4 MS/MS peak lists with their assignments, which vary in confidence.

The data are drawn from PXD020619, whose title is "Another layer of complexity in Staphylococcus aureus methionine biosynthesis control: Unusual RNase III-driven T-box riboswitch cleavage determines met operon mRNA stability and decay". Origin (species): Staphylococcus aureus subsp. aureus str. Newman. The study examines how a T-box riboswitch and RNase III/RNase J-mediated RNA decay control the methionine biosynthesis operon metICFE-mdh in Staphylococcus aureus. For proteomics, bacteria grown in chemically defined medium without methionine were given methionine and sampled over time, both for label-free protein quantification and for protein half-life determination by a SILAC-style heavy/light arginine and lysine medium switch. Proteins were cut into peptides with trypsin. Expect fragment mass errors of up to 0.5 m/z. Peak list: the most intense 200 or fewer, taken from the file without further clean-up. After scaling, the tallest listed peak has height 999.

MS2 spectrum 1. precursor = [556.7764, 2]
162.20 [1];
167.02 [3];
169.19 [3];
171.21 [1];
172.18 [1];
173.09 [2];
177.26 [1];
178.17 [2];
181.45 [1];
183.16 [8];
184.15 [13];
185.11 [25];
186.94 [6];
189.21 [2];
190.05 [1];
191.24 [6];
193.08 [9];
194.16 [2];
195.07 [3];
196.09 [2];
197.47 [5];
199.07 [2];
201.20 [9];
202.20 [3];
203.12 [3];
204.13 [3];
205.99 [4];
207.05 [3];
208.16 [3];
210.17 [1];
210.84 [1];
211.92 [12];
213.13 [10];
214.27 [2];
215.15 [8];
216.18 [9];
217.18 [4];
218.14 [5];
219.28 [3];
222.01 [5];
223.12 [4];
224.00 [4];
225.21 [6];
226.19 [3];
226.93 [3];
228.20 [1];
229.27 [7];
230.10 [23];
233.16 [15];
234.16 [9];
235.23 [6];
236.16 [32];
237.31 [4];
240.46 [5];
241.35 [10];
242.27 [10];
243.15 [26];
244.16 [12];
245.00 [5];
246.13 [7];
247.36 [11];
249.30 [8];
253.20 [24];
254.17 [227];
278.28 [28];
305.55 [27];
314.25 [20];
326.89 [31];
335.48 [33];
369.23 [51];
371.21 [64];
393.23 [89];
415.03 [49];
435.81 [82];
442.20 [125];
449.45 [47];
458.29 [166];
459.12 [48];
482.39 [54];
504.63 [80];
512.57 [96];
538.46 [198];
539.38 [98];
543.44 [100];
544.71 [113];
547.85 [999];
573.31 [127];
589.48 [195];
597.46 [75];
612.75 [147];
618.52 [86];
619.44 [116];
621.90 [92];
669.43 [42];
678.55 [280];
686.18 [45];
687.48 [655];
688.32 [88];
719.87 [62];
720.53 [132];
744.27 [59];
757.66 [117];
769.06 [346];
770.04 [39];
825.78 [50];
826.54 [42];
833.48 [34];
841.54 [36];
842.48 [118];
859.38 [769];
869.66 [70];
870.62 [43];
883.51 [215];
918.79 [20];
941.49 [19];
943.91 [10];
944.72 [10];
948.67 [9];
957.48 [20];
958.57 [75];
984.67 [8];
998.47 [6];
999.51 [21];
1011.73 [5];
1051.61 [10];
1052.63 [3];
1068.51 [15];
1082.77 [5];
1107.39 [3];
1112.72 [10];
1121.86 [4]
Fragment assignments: y2 +VK(+8.01) at 254.17 | y3 +D at 369.23 | y4 +I at 482.39 | y5 +H at 619.44 | y6 +T at 720.53 | y7 +Y at 883.51 | y7++ at 442.20 | b2 +ND at 230.10 | b3 +Y at 393.23 | b6 +THI at 744.27 | b7 +D at 859.38 | b8 +V at 958.57 | y2-H2O at 236.16 | b7-H2O at 841.54 | precursor-H2O++ at 547.85
Best match: NDYTHIDVK(+8.01)
Confidence: secure
PTMs: a heavy SILAC label on K9
Chemical formula: C42[13C]6H73N11[15N]2O17
Precursor error: -0.6 ppm
Protein match: Phosphoribosylformylglycinamidine synthase subunit PurL (purL, A6QFS7)

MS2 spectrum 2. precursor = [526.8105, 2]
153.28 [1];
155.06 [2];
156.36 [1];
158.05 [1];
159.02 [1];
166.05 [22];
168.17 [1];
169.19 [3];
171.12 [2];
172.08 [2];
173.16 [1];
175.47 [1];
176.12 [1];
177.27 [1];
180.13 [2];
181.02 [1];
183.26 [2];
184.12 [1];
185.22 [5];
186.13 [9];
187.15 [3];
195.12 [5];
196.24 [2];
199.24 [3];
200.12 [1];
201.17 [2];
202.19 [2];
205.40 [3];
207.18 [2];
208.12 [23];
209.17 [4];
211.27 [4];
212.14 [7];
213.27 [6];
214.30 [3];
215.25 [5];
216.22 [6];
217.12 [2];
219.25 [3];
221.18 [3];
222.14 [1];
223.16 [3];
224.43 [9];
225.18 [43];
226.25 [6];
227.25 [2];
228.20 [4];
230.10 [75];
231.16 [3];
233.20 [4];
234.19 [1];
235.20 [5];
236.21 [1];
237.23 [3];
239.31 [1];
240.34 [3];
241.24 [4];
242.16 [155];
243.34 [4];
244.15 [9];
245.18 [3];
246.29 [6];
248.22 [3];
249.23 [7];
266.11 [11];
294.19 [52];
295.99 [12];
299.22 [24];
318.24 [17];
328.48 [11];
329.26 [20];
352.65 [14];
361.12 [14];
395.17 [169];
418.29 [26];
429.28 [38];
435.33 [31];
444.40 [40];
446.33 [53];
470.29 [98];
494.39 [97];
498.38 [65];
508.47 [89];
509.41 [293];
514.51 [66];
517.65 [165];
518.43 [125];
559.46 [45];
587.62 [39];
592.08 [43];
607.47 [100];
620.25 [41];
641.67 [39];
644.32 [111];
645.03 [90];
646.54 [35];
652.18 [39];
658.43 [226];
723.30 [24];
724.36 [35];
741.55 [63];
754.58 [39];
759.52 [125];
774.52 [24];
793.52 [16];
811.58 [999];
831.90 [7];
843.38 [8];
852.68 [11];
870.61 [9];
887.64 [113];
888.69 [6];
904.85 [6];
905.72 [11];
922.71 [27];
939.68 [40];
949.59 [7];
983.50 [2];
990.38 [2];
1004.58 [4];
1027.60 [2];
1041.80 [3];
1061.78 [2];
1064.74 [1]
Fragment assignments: y1 +F at 166.05 | y2 +K at 294.19 | y3 +T at 395.17 | y4 +V at 494.39 | y5 +L at 607.47 | y6 +F at 754.58 | y7 +G at 811.58 | y8 +Q at 939.68 | y8++ at 470.29 | b2 +LQ at 242.16 | b3 +G at 299.22 | b4 +F at 446.33 | b5 +L at 559.46 | b6 +V at 658.43 | b7 +T at 759.52 | b8 +K at 887.64 | b8++ at 444.40 | b2-NH3 at 225.18 | b4-NH3 at 429.28 | b7-H2O at 741.55 | a4 at 418.29 | precursor-H2O++ at 517.65 | b8 13C at 888.69
Best match: LQGFLVTKF
Confidence: secure
PTMs: none
Chemical formula: C52H81N11O12
Precursor error: -0.2 ppm
Protein match: 5-methyltetrahydropteroyltriglutamate--homocysteine methyltransferase (metE, A6QE38)

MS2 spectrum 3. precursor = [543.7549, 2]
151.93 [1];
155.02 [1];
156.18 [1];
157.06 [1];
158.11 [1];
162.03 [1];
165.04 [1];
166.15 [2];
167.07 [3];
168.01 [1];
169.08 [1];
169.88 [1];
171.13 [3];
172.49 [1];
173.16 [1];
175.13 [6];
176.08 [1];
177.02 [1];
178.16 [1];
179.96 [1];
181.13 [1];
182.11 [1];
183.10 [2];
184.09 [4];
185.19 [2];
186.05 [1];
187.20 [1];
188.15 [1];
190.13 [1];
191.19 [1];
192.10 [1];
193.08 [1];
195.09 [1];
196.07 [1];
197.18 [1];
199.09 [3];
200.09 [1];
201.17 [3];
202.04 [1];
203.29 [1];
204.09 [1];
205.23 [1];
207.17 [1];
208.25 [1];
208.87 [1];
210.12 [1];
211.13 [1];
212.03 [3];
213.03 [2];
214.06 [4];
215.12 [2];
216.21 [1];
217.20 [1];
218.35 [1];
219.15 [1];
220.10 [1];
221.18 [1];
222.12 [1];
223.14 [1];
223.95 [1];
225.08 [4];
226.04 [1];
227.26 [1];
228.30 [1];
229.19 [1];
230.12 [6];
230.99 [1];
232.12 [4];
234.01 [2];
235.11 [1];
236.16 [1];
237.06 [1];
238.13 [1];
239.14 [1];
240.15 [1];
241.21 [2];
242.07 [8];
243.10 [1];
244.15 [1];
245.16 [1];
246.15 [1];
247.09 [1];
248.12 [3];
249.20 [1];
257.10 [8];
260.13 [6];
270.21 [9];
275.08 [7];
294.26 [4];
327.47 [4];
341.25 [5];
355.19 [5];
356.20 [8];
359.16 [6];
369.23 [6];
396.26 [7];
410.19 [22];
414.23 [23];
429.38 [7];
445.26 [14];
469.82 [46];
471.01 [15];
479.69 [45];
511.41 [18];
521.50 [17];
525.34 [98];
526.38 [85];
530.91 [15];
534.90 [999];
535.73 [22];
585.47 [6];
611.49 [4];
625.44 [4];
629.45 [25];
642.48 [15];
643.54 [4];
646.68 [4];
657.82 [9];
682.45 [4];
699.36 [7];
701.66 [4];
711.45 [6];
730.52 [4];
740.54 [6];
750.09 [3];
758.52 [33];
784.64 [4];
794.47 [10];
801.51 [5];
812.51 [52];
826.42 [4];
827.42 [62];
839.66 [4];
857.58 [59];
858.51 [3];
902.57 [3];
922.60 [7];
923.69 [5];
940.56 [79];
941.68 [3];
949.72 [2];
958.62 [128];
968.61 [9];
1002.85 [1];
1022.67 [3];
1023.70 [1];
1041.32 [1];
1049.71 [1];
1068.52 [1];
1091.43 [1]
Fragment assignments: no assignments
Best match: none found

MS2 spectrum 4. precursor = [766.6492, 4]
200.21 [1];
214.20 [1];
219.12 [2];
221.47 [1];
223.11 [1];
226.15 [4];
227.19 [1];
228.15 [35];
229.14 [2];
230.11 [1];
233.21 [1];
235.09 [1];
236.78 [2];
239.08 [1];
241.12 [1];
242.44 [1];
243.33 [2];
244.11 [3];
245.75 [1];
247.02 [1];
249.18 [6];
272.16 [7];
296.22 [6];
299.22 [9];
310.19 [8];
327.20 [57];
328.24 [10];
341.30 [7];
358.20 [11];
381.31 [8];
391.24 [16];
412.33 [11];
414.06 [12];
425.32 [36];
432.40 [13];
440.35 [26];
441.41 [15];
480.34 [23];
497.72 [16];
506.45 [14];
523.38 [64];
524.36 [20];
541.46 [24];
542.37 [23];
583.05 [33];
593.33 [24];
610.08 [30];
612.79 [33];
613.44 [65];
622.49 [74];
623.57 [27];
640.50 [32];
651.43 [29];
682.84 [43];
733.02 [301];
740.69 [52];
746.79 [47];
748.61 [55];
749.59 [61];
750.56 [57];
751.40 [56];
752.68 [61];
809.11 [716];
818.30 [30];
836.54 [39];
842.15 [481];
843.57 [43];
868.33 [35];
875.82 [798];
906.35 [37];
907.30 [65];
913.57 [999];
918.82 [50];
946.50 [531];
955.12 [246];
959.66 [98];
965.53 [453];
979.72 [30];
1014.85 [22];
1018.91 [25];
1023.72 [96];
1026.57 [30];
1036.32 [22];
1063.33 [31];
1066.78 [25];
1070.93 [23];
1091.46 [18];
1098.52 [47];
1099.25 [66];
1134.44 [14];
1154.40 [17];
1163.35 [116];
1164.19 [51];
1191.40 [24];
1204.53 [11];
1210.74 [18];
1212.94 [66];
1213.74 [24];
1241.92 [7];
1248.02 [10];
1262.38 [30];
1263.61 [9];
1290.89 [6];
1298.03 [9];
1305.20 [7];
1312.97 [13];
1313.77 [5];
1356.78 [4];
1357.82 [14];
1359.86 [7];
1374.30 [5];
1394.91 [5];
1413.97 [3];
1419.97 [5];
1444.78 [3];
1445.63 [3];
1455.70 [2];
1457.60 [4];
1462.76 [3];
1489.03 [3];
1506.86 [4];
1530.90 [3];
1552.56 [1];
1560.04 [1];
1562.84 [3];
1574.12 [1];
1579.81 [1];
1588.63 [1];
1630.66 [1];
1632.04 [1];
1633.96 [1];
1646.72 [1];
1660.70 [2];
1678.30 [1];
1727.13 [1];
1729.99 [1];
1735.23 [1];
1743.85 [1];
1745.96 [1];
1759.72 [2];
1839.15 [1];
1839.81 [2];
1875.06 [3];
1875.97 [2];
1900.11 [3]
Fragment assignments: y6 at 613.44 | y11++ at 583.05 | y17++ at 918.82 | y17+++ at 612.79 | y21++ at 1098.52 | y21+++ at 733.02 | y22++ +E at 1163.35 | y23++ +V at 1212.94 | y23+++ at 809.11 | y24+++ +V at 842.15 | y25+++ +T at 875.82 | y26+++ +L at 913.57 | y27+++ +V at 946.50 | y28+++ +G at 965.53 | b2 +(+57.02)-IG at 228.15 | b3 +V at 327.20 | b4 +L at 440.35 | b5 +T at 541.46 | b8 +VVE at 868.33 | b5-H2O at 523.38 | b6-H2O at 622.49 | b6-H2O 13C at 623.57
Best match: (+57.02)-IGVLTVVEGSTDEEAARDVAMHIAAINPK
Confidence: probable
PTMs: carbamidomethylation on the N-terminus
Chemical formula: C131H219N37O45S
Precursor error: -1.0 ppm
Protein match: Elongation factor Ts (tsf, A6QGF7)